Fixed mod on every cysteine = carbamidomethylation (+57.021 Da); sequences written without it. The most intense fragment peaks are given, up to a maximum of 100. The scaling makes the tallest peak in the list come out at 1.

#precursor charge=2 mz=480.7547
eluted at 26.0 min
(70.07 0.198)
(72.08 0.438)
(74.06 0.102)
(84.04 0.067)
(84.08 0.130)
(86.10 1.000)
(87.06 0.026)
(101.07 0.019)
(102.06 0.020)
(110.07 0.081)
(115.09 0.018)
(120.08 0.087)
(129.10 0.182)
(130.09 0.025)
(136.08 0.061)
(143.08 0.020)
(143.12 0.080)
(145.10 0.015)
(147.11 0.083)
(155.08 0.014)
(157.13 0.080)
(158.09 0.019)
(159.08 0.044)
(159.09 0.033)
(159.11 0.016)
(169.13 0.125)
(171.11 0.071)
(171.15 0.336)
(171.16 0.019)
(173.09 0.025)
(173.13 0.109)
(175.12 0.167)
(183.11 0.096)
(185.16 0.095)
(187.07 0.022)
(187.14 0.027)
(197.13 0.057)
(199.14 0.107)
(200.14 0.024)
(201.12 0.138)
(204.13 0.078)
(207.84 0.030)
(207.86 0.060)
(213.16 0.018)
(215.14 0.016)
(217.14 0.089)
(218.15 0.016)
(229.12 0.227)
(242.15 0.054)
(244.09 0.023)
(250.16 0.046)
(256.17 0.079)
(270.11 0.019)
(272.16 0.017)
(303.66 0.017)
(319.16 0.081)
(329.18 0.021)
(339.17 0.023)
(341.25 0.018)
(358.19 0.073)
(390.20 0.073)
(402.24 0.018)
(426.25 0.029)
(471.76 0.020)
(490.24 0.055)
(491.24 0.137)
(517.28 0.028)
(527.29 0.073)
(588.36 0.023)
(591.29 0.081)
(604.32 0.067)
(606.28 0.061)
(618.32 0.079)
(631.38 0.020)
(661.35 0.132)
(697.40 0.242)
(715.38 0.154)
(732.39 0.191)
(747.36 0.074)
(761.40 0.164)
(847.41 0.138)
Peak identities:
86.10  imm. L/I
229.12  b2+
732.39  y8+
129.10  y1-H2O+
847.41  y9+
201.12  a2+
491.24  y5+
661.35  y7+
84.08  imm. K-NH3
74.06  imm. T
147.11  y1+
319.16  y3+
204.13  y2+
390.20  y4+
604.32  y6+
242.15  int(AGL)
130.09  y1-NH3+
244.09  int(DAG)
339.17  b4-H2O+
272.16  a3+
Assignment: LDAGLTADGK [99%]
PTMs: none; Molecular formula: C40H69N11O16; Monoisotopic mass: 959.4924 Da; Mass error: +2.6 ppm; Share of listed intensity explained: 41%; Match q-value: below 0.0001; Measured neutral mass: 959.495 Da

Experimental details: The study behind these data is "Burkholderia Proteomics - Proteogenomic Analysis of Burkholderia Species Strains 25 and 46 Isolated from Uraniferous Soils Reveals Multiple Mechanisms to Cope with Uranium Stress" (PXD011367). Sample species: Burkholderia sp. H5.7(2011). Conditions of this sample: strain: SRS-46; genome: SAMN08567954; material: cells; treatment: uranyl nitrate; dose: 1000 µM uranium; time: 1 day; medium: 4 M medium with 0.04% yeast extract. The digestion used trypsin. Instrument for these spectra: Q Exactive.